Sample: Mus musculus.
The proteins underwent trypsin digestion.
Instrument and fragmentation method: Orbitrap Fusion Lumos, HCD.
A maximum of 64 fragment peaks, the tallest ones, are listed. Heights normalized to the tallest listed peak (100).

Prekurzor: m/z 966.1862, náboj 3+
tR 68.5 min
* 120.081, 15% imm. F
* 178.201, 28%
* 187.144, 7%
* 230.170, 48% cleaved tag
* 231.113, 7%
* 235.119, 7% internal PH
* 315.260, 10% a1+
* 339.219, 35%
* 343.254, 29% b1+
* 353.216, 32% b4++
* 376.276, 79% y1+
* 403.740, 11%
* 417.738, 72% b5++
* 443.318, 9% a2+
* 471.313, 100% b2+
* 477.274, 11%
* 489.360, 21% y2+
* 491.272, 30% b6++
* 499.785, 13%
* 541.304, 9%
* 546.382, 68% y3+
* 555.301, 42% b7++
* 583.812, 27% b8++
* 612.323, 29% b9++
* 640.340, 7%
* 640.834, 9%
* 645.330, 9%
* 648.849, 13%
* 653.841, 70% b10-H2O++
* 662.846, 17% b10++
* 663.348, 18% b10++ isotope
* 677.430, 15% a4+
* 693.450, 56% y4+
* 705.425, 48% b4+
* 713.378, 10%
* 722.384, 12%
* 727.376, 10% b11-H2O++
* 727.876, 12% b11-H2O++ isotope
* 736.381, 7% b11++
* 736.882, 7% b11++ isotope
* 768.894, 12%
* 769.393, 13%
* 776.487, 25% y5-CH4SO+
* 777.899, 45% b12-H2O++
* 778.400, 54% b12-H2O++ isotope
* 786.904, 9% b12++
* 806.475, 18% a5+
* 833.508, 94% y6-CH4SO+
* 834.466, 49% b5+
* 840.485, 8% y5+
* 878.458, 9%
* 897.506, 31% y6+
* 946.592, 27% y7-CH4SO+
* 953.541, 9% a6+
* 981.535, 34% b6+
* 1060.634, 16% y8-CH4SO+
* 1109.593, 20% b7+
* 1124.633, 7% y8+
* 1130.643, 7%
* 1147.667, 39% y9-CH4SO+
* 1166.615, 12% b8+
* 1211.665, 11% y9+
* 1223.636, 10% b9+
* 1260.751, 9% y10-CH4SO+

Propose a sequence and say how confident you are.
1. (tmt)-LQPHEFQGGTFTISNLGM(ox)FGIK(tmt) | very strong

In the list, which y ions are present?
y1, y2, y3, y4, y5, y6, y8 and y9.

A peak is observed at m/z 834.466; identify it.
The peak at m/z 834.466 is assigned to b5+, which represents the first 5 residues (LQPHE), charge 1+.

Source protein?
Dihydrolipoyllysine-residue acetyltransferase component of pyruvate dehydrogenase complex, mitochondrial (Dlat, Q8BMF4), residues 548 to 569.

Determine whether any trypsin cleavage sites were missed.
No site was missed.